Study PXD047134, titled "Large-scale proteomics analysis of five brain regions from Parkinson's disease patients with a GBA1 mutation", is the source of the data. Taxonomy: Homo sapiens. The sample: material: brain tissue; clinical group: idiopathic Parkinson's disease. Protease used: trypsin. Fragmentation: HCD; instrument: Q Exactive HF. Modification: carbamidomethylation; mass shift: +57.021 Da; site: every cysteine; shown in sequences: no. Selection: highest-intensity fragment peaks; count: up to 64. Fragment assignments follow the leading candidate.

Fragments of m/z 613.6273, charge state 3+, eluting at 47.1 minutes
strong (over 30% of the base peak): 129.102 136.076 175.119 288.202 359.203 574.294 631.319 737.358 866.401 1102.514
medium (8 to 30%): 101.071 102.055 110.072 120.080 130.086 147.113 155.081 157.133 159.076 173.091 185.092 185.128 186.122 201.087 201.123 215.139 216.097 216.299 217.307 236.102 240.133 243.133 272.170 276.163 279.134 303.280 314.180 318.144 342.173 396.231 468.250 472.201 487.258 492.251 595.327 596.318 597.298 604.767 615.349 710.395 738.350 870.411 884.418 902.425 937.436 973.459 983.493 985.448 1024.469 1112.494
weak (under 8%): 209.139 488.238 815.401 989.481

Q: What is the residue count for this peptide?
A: Its length is 17 residues.

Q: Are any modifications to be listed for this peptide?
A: No, there is none to report.

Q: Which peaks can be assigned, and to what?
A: y1 (175.119) | y3 (359.203) | y4 (487.258) | y5 (574.294) | y6 (737.358) | y7 (866.401) | y8 (937.436) | y9 (1024.469) | b2 (186.122) | b3 (314.180) | b5 (468.250) | b6 (631.319) | b8 (815.401) | b9 (902.425) | b10 (973.459) | b11 (1102.514) | y3-NH3 (342.173) | y5-NH3 2+ (279.134) | b9-H2O (884.418) | PG internal (155.081) | SA internal (159.076) | AE-CO internal (173.091) | PS internal (185.092) | AE internal (201.087) | SQ internal (216.097) | PGY internal (318.144) | PSSAE internal (472.201) | Imm-Q (101.071) | Imm-E (102.055) | Imm-Y (136.076)

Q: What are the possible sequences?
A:
1. KGQPGYPSSAEYSQPSR (confidence 99%)

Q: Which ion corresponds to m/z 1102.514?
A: The peak at m/z 1102.514 is the ion b11, which here means the first 11 residues (KGQPGYPSSAE), charge 1+.